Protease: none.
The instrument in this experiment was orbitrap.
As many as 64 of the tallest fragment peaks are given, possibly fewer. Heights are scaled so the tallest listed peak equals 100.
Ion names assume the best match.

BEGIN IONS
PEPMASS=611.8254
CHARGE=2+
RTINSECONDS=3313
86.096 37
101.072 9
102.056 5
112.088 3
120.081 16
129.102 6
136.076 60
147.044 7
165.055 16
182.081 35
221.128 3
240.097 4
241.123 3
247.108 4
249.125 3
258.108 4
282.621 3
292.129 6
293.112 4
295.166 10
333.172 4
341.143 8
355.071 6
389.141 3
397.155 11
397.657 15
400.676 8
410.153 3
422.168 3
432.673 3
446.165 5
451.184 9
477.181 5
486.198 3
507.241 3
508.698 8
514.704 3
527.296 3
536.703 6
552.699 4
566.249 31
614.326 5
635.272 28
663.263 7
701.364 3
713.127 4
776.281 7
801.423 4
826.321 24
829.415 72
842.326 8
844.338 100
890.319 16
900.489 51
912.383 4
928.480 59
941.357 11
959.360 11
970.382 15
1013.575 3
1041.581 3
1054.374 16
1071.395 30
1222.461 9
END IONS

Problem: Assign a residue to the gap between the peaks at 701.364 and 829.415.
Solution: Gap of 128.051 observed, consistent with residue mass 128.059 for glutamine (Q).

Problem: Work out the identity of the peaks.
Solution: y1 +Y 182.081; y2 +L 295.166; b4 527.296; b5 +S 614.326; b6 +S 701.364; b7 +Q 829.415; b8 +V 928.480; b9 +L 1041.581; a7 801.423; a8 900.489; a9 1013.575; L/I immonium 86.096; Q immonium 101.072; E immonium 102.056; R-NH3 immonium 112.088; Y immonium 136.076

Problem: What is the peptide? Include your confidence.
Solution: RIQESSQVLY
Est. probability: 99%

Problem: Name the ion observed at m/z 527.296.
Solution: Peak at m/z 527.296, assigned b4: the first 4 residues (RIQE), charge 1+.

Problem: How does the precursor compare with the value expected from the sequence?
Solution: Since the calculated m/z is 611.8250, the error works out to +0.7 ppm.

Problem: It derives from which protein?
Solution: tRNA (32-2'-O)-methyltransferase regulator THADA (THADA, Q6YHU6), residues 692 to 701.

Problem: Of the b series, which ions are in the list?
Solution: b4, b5, b6, b7, b8 and b9.